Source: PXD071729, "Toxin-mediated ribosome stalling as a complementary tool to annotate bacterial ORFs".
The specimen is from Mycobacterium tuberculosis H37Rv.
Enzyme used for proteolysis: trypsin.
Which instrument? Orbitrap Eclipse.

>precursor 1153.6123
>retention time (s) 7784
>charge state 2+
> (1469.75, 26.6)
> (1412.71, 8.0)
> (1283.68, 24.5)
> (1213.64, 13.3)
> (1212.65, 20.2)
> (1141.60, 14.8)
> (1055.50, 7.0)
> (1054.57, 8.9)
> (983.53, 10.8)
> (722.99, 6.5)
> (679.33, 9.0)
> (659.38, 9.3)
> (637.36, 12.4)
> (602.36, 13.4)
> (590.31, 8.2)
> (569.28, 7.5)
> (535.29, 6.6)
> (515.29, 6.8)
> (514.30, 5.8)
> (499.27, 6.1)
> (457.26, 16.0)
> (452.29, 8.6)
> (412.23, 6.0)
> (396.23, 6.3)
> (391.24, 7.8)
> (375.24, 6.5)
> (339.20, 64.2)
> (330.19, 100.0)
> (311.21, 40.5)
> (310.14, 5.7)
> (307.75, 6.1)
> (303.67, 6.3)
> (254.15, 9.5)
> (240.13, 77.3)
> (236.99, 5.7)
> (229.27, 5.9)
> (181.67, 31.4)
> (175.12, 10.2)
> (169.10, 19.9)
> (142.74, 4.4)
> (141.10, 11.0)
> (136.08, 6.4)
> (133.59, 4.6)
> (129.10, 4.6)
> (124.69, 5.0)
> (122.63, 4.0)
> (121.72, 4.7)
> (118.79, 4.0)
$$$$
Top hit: PAAVIGQSLGEAASAYFAGGLSLR
Probability: 0.99
Intensity explained: 54%; Bond coverage: 15 of 23; From protein: Polyketide synthase Pks13 (pks13, I6X8D2); Position in protein: 794-817; Taxon: Mycobacterium tuberculosis; Neutral mass: 2305.210 Da; Stretches of unproven order: P1-A2, G6-Q7, S8-L9, Y16-A18, G19-L21, S22-L23
Ion assignments:
136.08,imm Y
141.10,a2
169.10,b2
175.12,y1
240.13,b3
311.21,a4
339.20,b4
375.24,y3
452.29,b5
602.36,y6
637.36,b7
983.53,y9
1054.57,y10
1141.60,y11
1212.65,y12
1283.68,y13
1412.71,y14
1469.75,y15